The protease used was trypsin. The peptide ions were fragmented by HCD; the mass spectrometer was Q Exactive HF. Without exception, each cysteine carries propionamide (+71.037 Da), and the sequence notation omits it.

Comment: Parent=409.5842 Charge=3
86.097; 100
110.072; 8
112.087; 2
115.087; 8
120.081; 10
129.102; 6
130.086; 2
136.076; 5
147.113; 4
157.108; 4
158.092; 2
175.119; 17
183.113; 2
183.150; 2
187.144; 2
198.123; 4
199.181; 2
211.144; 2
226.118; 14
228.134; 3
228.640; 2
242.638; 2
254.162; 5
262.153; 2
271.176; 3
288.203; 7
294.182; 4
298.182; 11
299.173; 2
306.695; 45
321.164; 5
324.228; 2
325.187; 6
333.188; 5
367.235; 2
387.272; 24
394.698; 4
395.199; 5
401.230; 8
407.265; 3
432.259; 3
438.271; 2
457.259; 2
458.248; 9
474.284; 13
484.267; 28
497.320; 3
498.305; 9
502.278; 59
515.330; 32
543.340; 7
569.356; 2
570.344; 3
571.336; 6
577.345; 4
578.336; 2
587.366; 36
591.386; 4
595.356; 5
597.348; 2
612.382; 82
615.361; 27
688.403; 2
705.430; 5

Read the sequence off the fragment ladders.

The precursor ion (m/z 409.5842, charge 3+) has a neutral mass of 1225.731 Da.

Here is the y series, read from the C-terminus and starting from water plus a proton (19.018):
y1 175.119: +156.101 = R
y2 288.203: +113.084 = L/I
y3 387.272: +99.069 = V
y4 515.330: +128.058 = Q
y5 612.382: +97.052 = P
Last y ion to whole peptide (MH+): 614.36 = a stretch of undetermined residues

b series (read from the N-terminus; start 1.007, a proton):
b2 254.162: +253.155 = possibly P + R (order not shown)
b3 401.230: +147.068 = F
b4 502.278: +101.048 = T
b5 615.361: +113.083 = L/I

That gives [253.155]FTLPQVLR; these steps do not settle the rest. Each L may be isoleucine.

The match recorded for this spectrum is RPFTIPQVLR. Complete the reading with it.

RP accounts for the 253.155 gap (calc. 253.154).
Calculated mass 1225.730 Da; observed 1225.731 Da.

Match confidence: confident, 99%
Interpreted peaks:
175.119 y1
288.203 y2
387.272 y3
515.330 y4
612.382 y5
306.695 y5 2+
254.162 b2
401.230 b3
502.278 b4
615.361 b5
157.108 y1-H2O
158.092 y1-NH3
271.176 y2-NH3
497.320 y4-H2O
498.305 y4-NH3
595.356 y5-NH3
298.182 y5-NH3 2+
484.267 b4-H2O
242.638 b4-H2O 2+
597.348 b5-H2O
474.284 a4
587.366 a5
183.150 int IP-CO
198.123 int PQ-CO
211.144 int IP
226.118 int PQ
228.134 int QV
325.187 int PQV
438.271 int IPQV
86.097 imm L/I
112.087 imm R-NH3
120.081 imm F